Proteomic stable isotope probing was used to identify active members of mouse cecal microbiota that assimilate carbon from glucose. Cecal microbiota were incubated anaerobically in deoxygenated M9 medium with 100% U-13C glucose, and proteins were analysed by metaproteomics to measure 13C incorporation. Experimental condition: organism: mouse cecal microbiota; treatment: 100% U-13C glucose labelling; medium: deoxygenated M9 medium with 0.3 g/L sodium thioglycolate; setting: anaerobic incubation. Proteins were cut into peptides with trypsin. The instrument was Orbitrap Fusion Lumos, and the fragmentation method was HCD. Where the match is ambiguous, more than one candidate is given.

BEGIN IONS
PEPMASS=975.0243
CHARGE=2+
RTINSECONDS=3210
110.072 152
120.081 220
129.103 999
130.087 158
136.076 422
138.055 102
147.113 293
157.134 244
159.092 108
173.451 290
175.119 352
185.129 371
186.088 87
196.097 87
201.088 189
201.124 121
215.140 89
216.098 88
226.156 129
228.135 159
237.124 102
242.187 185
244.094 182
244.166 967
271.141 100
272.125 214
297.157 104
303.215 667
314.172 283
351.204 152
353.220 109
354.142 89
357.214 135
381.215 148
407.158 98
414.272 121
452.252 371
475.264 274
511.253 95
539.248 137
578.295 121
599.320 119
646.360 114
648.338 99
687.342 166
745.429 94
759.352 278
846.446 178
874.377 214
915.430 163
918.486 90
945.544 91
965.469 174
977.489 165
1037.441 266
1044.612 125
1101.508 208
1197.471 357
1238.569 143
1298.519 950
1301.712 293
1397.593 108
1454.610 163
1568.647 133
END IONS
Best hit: LKDQYGAEVTVVTMGLPK [0.99]
Modifications: none
Elemental formula: C87H145N21O27S
Error: +0.1 ppm
Explained intensity: 33%
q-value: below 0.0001
Observed mass: 1948.034 Da
Residues whose order the peaks leave open: Q4-Y5, G6-E8, T10-V11, T13-M14, G15-L16
Assignments: y1-H2O at 129.10 | y2 at 244.17 | imm. Y at 136.08 | y1 at 147.11 | y13 at 1301.71 | b2 at 242.19 | b6-H2O at 687.34 | y1-NH3 at 130.09 | b3 at 357.21 | y2-H2O at 226.16 | y10 at 1044.61 | y4 at 414.27 | y6 at 646.36 | b5 at 648.34 | internal-DQY at 407.16 | y7 at 745.43 | y9 at 945.54 | y17^2 at 918.49